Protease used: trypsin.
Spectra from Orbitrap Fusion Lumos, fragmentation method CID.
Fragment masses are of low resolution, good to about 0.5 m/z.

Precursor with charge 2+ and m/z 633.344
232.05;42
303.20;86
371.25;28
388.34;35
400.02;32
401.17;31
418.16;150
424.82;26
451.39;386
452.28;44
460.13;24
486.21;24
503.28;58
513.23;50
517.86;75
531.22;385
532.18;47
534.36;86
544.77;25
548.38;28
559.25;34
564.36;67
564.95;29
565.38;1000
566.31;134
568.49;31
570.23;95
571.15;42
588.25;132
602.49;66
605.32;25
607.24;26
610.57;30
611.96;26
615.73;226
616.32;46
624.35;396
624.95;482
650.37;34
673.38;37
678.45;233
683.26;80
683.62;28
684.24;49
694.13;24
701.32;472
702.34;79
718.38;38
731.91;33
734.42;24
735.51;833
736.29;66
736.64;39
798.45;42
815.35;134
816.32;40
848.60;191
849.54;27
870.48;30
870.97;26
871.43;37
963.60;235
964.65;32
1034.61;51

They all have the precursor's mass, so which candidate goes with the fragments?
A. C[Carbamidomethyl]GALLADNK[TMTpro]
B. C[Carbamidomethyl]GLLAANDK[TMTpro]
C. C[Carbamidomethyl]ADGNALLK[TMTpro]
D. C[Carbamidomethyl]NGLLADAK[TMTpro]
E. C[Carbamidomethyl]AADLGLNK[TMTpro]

Chosen: E (C[Carbamidomethyl]AADLGLNK[TMTpro]). In terms of matched b and y ions, the counts are 4 for A, 3 for B, 8 for C, 2 for D and 16 for E.

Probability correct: 99%
Ion assignments: 232.05: b2; 303.20: b3; 418.16: b4; 424.82: y5²⁺; 451.39: y1; 452.28: y1 13C; 503.28: a5; 513.23: b5-H2O; 517.86: y7²⁺; 531.22: b5; 532.18: b5 13C; 548.38: y2-NH3; 565.38: y2; 566.31: y2 13C; 570.23: b6-H2O; 571.15: b6-H2O 13C; 588.25: b6; 624.35: precursor-H2O²⁺; 673.38: a7; 678.45: y3; 683.26: b7-H2O; 701.32: b7; 702.34: b7 13C; 735.51: y4; 798.45: b8-NH3; 815.35: b8; 816.32: b8 13C; 848.60: y5; 849.54: y5 13C; 963.60: y6; 964.65: y6 13C; 1034.61: y7